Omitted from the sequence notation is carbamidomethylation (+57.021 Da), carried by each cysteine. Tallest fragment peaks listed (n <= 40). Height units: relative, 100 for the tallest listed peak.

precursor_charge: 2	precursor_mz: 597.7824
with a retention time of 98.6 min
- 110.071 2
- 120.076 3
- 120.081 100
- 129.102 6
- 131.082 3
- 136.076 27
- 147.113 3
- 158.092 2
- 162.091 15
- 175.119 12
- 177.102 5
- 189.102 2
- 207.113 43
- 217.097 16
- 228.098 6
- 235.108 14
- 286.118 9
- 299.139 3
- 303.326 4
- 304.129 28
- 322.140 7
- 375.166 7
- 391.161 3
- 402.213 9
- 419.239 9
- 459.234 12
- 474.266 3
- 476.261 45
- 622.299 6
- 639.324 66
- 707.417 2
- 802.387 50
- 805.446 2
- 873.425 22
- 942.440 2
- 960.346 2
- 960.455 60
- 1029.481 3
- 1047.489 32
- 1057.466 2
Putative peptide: FSSAYYGPFR
Confidence: very strong
Elemental formula: C58H75N13O15; Explained intensity: 88%; Bond coverage: 8 of 9; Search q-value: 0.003; Neutral mass: 1193.550 Da; Stretches of unproven order: P8-F9
Fragment matches: 175.12 [y1] | 419.24 [y3] | 476.26 [y4] | 639.32 [y5] | 802.39 [y6] | 873.43 [y7] | 960.46 [y8] | 1047.49 [y9] | 235.11 [b2] | 322.14 [b3] | 158.09 [y1-NH3] | 402.21 [y3-NH3] | 459.23 [y4-NH3] | 622.30 [y5-NH3] | 942.44 [y8-H2O] | 1029.48 [y9-H2O] | 217.10 [b2-H2O] | 304.13 [b3-H2O] | 375.17 [b4-H2O] | 207.11 [a2] | 120.08 [F immonium] | 136.08 [Y immonium]

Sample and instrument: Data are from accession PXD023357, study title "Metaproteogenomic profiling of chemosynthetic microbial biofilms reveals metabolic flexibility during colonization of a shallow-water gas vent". Conditions of this sample: organism: microbial mat metagenome (Epsilon- and Gammaproteobacteria); material: filamentous microbial biofilm; setting: shallow-water marine gas vent, about 3 m depth; extract: total protein, Laemmli buffer and urea, in-gel trypsin digest; method: label-free nanoLC-MS/MS, C18, Q Exactive HF, data-dependent acquisition. The digesting enzyme was trypsin.